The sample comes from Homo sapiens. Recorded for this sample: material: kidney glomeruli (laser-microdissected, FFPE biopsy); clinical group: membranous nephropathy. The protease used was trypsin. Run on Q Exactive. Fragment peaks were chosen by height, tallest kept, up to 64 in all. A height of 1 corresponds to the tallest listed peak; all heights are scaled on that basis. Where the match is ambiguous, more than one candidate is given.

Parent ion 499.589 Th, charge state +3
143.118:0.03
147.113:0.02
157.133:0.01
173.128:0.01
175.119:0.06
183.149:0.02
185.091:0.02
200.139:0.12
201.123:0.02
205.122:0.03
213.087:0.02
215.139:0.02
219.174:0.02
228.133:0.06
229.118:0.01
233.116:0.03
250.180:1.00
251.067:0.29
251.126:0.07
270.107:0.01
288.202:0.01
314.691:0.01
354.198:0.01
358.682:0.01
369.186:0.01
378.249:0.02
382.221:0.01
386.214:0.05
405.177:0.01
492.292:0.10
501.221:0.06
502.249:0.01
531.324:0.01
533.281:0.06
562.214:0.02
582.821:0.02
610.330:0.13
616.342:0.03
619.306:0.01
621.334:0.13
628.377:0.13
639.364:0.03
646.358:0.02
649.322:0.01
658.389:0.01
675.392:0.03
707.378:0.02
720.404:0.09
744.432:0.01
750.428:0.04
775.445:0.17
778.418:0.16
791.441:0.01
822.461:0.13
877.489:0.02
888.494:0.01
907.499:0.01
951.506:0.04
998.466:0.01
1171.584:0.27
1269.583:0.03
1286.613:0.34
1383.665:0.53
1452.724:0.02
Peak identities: 175.119 -> y1, 386.214 -> y3, 533.281 -> y4, 675.392 -> y5, 822.461 -> y6, 951.506 -> y7, 1171.584 -> y9, 1286.613 -> y10, 1383.665 -> y11, 369.186 -> y3-NH3, 1269.583 -> y10-NH3, 183.149 -> a2, 270.107 -> internal-PDG, 562.214 -> internal-PDGYE
Candidates, best first:
#1 LPDGYEFK[Methyl]FPNR	highly likely, 90%
PTMs: methylation on K8
Formula: C71H101N17O19
Calculated mass: 1495.7460 Da
Intensity explained: 34%
Bond coverage: 9 of 11
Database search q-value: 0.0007
Protein's organism: Homo sapiens
Observed mass: 1495.745 Da
Residues the ladder does not order: G4-Y5, P10-N11